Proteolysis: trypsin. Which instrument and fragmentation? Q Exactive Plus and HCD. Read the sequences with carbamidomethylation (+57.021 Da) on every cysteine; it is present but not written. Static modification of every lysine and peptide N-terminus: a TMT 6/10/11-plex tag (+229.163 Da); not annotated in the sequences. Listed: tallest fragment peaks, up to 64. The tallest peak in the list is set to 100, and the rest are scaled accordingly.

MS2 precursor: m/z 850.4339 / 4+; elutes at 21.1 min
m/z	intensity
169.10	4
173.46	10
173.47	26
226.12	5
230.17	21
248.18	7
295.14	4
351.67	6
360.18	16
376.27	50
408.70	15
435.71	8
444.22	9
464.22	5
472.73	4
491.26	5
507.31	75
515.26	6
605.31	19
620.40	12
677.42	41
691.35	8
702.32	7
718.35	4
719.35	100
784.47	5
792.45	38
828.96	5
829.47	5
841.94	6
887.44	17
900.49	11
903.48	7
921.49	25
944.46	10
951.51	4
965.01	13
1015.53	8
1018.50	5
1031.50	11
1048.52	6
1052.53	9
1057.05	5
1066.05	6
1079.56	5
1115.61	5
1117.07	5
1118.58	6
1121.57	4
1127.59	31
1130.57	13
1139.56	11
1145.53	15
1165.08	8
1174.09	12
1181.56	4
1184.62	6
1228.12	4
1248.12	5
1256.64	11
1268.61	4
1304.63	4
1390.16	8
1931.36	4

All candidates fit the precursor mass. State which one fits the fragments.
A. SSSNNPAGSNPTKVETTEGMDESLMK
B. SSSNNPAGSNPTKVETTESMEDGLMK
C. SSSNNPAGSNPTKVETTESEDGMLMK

Option B: SSSNNPAGSNPTKVETTESMEDGLMK. The b and y ion matches total 23 for A, 26 for B and 24 for C.

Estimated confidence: high, 90%
Peak annotations:
169.10  internal PA
226.12  internal PAG
230.17  tag ion
376.27  y1
491.26  b3
507.31  y2
605.31  b4
620.40  y3
677.42  y4
691.35  a5
702.32  b5-NH3
719.35  b5
784.47  internal PTKVE
792.45  y5
841.94  b13-H2O 2+
887.44  b7
900.49  b14 2+
903.48  y6-H2O
921.49  y6
944.46  b8
965.01  b15 2+
1015.53  b16 2+
1031.50  b9
1052.53  y7
1057.05  b17-H2O 2+
1066.05  b17 2+
1118.58  y16-H2O 2+
1127.59  y16 2+
1130.57  b18 2+
1139.56  y8
1145.53  b10
1165.08  b19-H2O 2+
1174.09  b19 2+
1228.12  y18 2+
1248.12  y19-NH3 2+
1256.64  y19 2+
1268.61  y9
1390.16  b23 2+